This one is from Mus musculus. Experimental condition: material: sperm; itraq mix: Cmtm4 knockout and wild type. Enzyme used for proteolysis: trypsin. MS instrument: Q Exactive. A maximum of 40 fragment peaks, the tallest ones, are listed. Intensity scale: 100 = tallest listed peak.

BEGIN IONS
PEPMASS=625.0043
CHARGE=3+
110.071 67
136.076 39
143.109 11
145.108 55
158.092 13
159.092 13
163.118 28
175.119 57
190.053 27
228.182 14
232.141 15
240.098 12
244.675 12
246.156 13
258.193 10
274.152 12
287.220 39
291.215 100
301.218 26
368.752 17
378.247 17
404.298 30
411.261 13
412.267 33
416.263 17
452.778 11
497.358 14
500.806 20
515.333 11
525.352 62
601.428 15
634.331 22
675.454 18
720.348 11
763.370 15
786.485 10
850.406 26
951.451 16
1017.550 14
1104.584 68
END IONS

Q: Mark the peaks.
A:
175.119	y(1) +R
634.331	y(5)
763.370	y(6) +E
850.406	y(7) +S
951.451	y(8) +T
244.675	b(2) 2+ +[+144.1021]-K[+144.1021]A
601.428	b(3) +L
301.218	b(3) 2+
411.261	b(5) 2+ +YG
158.092	y(1)-NH3
720.348	y(13)-NH3 2+
452.778	b(6)-H2O 2+
136.076	imm(Y)
159.092	imm(W)
145.108	intact tag

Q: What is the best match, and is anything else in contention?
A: {"[+144.1021]-K[+144.1021]ALYGTTSETATWR": 0.99}

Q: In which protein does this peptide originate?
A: Neprilysin (Mme, Q61391), residues 396 to 409.

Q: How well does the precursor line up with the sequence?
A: The calculated m/z comes out at 625.0068, for an error of -4.0 ppm.

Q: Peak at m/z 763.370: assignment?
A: m/z 763.370 is labelled y(6), which refers to the last 6 residues (ETATWR), charge 1+.